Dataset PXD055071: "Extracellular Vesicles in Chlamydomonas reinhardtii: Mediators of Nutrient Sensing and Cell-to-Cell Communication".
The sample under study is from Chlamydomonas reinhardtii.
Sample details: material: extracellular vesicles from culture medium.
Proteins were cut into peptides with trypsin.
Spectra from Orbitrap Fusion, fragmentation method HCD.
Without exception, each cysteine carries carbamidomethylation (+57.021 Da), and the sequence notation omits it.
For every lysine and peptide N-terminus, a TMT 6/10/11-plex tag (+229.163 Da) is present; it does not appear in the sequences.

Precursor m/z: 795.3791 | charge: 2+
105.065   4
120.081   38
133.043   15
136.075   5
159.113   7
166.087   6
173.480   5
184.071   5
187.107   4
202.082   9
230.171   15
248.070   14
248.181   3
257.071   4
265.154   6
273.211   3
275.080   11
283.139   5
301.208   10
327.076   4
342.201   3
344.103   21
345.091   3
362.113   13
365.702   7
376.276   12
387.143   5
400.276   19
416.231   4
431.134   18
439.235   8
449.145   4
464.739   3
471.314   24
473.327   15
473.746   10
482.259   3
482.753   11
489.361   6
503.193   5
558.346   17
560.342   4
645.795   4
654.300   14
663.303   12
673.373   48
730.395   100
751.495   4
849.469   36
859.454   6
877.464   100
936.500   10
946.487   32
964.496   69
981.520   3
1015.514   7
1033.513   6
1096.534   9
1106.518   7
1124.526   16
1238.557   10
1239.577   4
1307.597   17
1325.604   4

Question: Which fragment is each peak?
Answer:
y1 +F 166.087
y2 +V 265.154
b1 +A 301.208
b2 +V 400.276
b3 +A 471.314
b4 +S 558.346
b5 +D 673.373
b6 +G 730.395
b7 +F 877.464
b8 +S 964.496
b9 +C 1124.526
b11 +NS 1325.604
b7-H2O 859.454
b8-H2O 946.487
b9-H2O 1106.518
b11-H2O 1307.597
a1 273.211
a7 849.469
a8 936.500
a9 1096.534
int. SV-CO 159.113
int. NS-H2O 184.071
int. SV 187.107
int. NS 202.082
int. SC 248.070
int. CN 275.080
int. SCN-H2O 344.103
int. SCN 362.113
int. SCNS 449.145
F immonium 120.081
C(cam) immonium 133.043
intact tag 230.171

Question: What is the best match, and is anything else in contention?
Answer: AVASDGFSCNSVF
Chance of being right: 0.99